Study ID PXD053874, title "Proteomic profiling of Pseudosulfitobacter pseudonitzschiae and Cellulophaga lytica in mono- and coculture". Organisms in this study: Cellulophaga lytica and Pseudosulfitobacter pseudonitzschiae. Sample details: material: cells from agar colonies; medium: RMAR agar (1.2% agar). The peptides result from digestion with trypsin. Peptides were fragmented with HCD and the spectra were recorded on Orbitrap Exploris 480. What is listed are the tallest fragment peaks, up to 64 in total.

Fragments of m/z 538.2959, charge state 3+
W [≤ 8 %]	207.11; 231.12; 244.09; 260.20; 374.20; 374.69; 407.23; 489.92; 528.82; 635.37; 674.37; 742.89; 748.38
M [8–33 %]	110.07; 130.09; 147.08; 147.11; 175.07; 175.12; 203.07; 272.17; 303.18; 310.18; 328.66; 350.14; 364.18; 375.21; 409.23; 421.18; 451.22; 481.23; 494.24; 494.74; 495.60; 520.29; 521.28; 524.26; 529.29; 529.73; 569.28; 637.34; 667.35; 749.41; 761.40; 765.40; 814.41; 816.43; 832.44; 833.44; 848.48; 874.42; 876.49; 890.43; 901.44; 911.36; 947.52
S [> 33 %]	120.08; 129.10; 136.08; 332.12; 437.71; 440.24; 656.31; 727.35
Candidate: KHLANANVQIDHPR
Confidence: high
Mods: none
Elemental formula: C69H113N25O20
Monoisotopic mass: 1611.8594 Da
Intensity explained: 17%
Backbone bonds with an ion: 10 of 13
Species: Cellulophaga lytica
Observed mass: 1611.866 Da
Stretches of unproven order: L3-A6
Peak identities:
110.07,immonium H
175.12,y1
272.17,y2
374.20,y6-H2O++
374.69,y6-NH3++
375.21,b7++
409.23,y3
495.60,y13+++
524.26,y4
635.37,b6
637.34,y5
674.37,y12++
742.89,y13++
748.38,y6-NH3
749.41,b7
765.40,y6
848.48,b8
Probably mixed in: DSFASEHGAR (2+), giving b2 203.07, y3 303.18, b3 350.14, b4 421.18, y4 440.24, y5 569.28, y6 656.31, y7 727.35, y8 874.42